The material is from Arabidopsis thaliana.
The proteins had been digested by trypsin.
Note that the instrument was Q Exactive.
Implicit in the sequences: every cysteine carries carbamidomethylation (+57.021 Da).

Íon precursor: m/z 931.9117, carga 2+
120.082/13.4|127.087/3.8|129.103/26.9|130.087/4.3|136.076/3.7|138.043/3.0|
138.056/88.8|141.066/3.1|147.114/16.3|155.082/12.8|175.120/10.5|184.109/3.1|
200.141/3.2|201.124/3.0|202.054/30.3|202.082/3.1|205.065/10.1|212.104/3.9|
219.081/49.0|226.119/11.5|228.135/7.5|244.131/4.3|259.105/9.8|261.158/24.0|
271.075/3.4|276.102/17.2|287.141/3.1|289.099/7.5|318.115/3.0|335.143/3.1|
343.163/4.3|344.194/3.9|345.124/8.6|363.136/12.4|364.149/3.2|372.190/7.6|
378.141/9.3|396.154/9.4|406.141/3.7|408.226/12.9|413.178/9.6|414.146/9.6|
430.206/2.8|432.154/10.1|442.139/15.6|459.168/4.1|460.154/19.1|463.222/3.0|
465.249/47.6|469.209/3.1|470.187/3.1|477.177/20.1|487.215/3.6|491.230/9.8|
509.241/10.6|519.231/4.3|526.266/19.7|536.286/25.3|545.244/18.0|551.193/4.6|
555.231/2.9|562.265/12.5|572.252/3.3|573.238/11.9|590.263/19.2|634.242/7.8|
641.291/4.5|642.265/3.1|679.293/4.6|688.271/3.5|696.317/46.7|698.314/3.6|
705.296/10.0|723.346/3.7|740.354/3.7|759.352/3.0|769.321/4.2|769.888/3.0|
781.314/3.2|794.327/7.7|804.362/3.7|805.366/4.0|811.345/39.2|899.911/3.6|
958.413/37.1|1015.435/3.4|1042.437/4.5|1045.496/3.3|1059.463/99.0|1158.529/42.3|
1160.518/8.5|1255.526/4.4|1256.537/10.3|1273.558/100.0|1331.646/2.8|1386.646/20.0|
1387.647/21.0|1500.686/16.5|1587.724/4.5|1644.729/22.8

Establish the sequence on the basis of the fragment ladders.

The neutral mass is 1861.809 Da for the 2+ precursor at m/z 931.9117.

y ions in order from the C-terminus, measured from water plus a proton (19.018):
y1 147.114: +128.096 = K
y2 261.158: +114.044 = N
y3 408.226: +147.068 = F
y4 465.249: +57.023 = G
y5 536.286: +71.037 = A
y6 696.317: +160.031 = C(+57.02)
y7 811.345: +115.028 = D
y8 958.413: +147.068 = F
y9 1059.463: +101.050 = T
y10 1158.529: +99.066 = V
y11 1273.558: +115.029 = D
y12 1386.646: +113.088 = L/I
y13 1500.686: +114.040 = N
y14 1587.724: +87.038 = S
y15 1644.729: +57.005 = G
Delta (MH+ - last y): 218.09 = a mass that would fit A + F, or A + M(+15.99), or M + S

Series: b; read from: N-terminus; start: a proton (1.007):
b2 219.081: +218.074 = a mass that would fit A + M(+15.99), or M + S
b3 276.102: +57.021 = G
b4 363.136: +87.034 = S
b5 477.177: +114.041 = N
b6 590.263: +113.086 = L/I
b7 705.296: +115.033 = D
b8 804.362: +99.066 = V

Result: <218.074>GSNLDVTFDCAGFNK, incomplete where a mass is shown. Leu and Ile weigh the same, so both are written L.

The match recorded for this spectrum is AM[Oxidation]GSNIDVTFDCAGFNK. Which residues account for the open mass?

AM[Oxidation] accounts for the 218.074 gap (calc. 218.073).
The whole peptide comes to 1861.797 Da, against 1861.809 measured.

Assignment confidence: 99%
Explained peaks:
imm(F)	120.082
y1-H2O	129.103
y1-NH3	130.087
y1	147.114
b2-CH4SO	155.082
NI-CO internal	200.141
VT internal	201.124
SN internal	202.082
M[Oxidation]G internal	205.065
b3-CH4SO	212.104
b2	219.081
NI internal	228.135
y2-NH3	244.131
GSN internal	259.105
y2	261.158
b3	276.102
CAG internal	289.099
a4	335.143
NID internal	343.163
b4-H2O	345.124
b4	363.136
GSNI internal	372.190
M[Oxidation]GSN internal	406.141
y3	408.226
b5-CH4SO	413.178
b5-H2O	459.168
b5-NH3	460.154
DVTF internal	463.222
y4	465.249
b5	477.177
b6-CH4SO	526.266
y5	536.286
a6	562.265
b6-H2O	572.252
b6-NH3	573.238
b6	590.263
b7-CH4SO	641.291
y6-NH3	679.293
b7-NH3	688.271
y6	696.317
b7	705.296
y7-NH3	794.327
b8	804.362
y7	811.345
precursor-CH4SO^2	899.911
y8	958.413
y9-NH3	1042.437
y9	1059.463
y10	1158.529
y11-NH3	1256.537
y11	1273.558
y12	1386.646
y12 iso1	1387.647
y13	1500.686
y14	1587.724
y15	1644.729